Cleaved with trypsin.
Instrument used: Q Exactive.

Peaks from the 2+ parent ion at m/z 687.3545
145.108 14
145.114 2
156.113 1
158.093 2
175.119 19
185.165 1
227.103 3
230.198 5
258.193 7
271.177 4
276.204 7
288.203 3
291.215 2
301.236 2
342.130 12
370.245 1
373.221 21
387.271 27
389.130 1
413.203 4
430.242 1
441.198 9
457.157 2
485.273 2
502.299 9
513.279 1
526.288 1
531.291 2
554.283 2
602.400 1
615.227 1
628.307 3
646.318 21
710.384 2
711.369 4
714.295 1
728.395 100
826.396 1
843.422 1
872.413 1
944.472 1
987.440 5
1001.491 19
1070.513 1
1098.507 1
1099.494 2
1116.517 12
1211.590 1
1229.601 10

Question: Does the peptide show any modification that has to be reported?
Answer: Yes, it bears an iTRAQ 4-plex tag on the N-terminus and deamidation on N2.

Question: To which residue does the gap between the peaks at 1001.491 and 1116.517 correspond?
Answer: Gap: 115.026 | Match: asparagine (N) with deamidation | Residue mass: 115.027

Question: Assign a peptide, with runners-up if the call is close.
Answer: {"(itraq4)-LN(deam)GTDPEDVIR": "firm"}

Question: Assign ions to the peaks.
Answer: 145.108 is tag ion, 158.093 is y1-NH3, 175.119 is y1, 227.103 is internal PE, 230.198 is a1, 258.193 is b1, 271.177 is y2-NH3, 288.203 is y2, 342.130 is internal DPE, 370.245 is y3-NH3, 373.221 is b2, 387.271 is y3, 389.130 is internal N(deam)GTD, 430.242 is b3, 441.198 is internal PEDV, 457.157 is internal DPED, 485.273 is y4-NH3, 502.299 is y4, 513.279 is b4-H2O, 531.291 is b4, 554.283 is internal PEDVI, 628.307 is b5-H2O, 646.318 is b5, 710.384 is y6-H2O, 711.369 is y6-NH3, 728.395 is y6, 826.396 is y7-NH3, 843.422 is y7, 872.413 is b7, 944.472 is y8, 987.440 is b8, 1001.491 is y9, 1098.507 is y10-H2O, 1099.494 is y10-NH3, 1116.517 is y10

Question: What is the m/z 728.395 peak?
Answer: The ion at m/z 728.395 is y6, corresponding to the last 6 residues (PEDVIR), charge 1+.

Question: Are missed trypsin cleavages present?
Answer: No missed sites.

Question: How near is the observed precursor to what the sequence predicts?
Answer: Theoretical m/z 687.3551; mass error -0.8 ppm.

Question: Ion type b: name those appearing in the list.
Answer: b1, b2, b3, b4, b5, b7 and b8.